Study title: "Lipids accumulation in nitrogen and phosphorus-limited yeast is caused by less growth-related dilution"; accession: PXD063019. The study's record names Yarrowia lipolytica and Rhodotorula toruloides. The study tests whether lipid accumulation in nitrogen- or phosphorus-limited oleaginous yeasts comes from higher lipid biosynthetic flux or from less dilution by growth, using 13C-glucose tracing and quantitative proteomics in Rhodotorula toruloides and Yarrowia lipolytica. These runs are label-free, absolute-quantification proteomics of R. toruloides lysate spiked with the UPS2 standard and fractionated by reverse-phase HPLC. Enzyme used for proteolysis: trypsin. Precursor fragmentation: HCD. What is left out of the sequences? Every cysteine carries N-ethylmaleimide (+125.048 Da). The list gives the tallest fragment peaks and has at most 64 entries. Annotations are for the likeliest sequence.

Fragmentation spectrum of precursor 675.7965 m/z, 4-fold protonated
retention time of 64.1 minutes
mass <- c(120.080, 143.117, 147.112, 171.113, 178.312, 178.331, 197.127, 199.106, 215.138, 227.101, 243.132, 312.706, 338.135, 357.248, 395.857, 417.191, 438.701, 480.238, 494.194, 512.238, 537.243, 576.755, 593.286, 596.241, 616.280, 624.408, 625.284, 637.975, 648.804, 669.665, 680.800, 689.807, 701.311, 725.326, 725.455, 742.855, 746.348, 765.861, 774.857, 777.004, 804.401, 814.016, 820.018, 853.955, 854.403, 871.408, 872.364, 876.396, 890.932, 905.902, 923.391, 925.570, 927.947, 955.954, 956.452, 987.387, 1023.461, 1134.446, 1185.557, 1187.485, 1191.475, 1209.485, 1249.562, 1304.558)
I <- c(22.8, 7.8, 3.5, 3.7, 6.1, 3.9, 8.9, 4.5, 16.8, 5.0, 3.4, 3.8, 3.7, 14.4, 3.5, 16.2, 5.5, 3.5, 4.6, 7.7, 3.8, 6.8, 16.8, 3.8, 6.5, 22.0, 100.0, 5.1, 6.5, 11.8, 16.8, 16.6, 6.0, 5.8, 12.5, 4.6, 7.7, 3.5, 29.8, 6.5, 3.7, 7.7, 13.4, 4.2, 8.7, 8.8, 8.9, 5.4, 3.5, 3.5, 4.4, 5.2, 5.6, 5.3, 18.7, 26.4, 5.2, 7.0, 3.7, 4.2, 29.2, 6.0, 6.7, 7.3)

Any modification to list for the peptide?
Yes, oxidation on M7 and oxidation on M21.

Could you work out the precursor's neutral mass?
The calculation (m/z − 1.00728) × 4 returns 2699.157 Da.

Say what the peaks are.
537.243  y4
876.396  y7 +TTH
438.701  y7++
1023.461  y8 +F
512.238  y8++
576.755  y9++ +E
1249.562  y10 +P
625.284  y10++
417.191  y10+++
689.807  y11++ +E
746.348  y12++ +L
774.857  y13++ +G
905.902  y15++ +DF
777.004  y19+++
820.018  y20+++ +E
243.132  b2 +EI
1209.485  b10
480.238  y8-CH4SO++
1185.557  y10-CH4SO
593.286  y10-CH4SO++
616.280  y10-H2O++
680.800  y11-H2O++
742.855  y13-CH4SO++
765.861  y13-H2O++
725.326  b6-H2O
872.364  b7-H2O
987.387  b8-H2O
494.194  b8-H2O++
1134.446  b9-H2O
1191.475  b10-H2O
596.241  b10-H2O++
1304.558  b11-H2O
215.138  a2
143.117  int(GL-CO)
171.113  int(GL)
199.106  int(EP-CO)
227.101  int(EP)
120.080  F immonium

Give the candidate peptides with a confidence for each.
EIESHFM[Oxidation]DFGLEPEFTTHNTM[Oxidation]R 0.99